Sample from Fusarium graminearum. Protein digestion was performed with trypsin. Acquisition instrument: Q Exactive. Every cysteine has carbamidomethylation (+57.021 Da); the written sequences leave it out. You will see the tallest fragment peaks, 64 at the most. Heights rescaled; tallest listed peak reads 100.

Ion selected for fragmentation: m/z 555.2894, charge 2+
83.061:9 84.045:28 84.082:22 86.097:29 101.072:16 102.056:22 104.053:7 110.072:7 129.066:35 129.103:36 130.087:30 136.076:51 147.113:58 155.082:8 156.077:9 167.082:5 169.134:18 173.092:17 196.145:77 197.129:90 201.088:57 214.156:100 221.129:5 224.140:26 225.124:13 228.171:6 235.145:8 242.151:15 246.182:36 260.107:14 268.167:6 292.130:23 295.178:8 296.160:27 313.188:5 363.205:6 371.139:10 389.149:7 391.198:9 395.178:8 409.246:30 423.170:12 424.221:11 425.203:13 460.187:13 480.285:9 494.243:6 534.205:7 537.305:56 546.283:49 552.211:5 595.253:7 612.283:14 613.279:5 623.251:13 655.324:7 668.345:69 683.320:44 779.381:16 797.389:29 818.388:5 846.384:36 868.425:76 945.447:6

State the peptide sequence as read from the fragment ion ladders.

Precursor m/z 555.2894 at 2+ works out to 1108.564 Da neutral mass.

y ladder (C-terminus first), start = water + proton (19.018):
y1 147.113: +128.095 = K
y2 246.182: +99.069 = V
y3 409.246: +163.064 = Y
y4 480.285: +71.039 = A
y5 537.305: +57.020 = G
y6 668.345: +131.040 = M
y7 797.389: +129.044 = E
y8 868.425: +71.036 = A
Interval from the last y ion to the full peptide (MH+): 241.15 = a gap consistent with L/I + Q

From a start of one proton (1.007), the b ions read from the N-terminal end:
b2 242.151: +241.144 = a gap consistent with L/I + Q
b3 313.188: +71.037 = A

So far the sequence reads (241.144 Da)AEMGAYVK, with masses in place of the unread parts.

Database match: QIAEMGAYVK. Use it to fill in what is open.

QI accounts for the 241.144 gap (calc. 241.143).
Calculated mass 1108.559 Da; observed 1108.564 Da.

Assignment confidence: confident, 99%
Fragment annotation: 147.113: y1+ | 246.182: y2+ | 409.246: y3+ | 480.285: y4+ | 537.305: y5+ | 668.345: y6+ | 797.389: y7+ | 868.425: y8+ | 242.151: b2+ | 313.188: b3+ | 129.103: y1-H2O+ | 130.087: y1-NH3+ | 228.171: y2-H2O+ | 779.381: y7-H2O+ | 224.140: b2-H2O+ | 225.124: b2-NH3+ | 295.178: b3-H2O+ | 296.160: b3-NH3+ | 424.221: b4-H2O+ | 425.203: b4-NH3+ | 612.283: b6-H2O+ | 683.320: b7-H2O+ | 846.384: b8-H2O+ | 945.447: b9-H2O+ | 101.072: a1+ | 214.156: a2+ | 546.283: p-H2O++ | 129.066: internal-GA | 173.092: internal-AE-CO | 201.088: internal-AE | 260.107: internal-MGA | 292.130: internal-GAY | 389.149: internal-AEMG | 391.198: internal-GAYV | 423.170: internal-MGAY | 84.045: imm(E-H2O) | 84.082: imm(K-NH3) | 86.097: imm(L/I) | 102.056: imm(E) | 104.053: imm(M) | 136.076: imm(Y)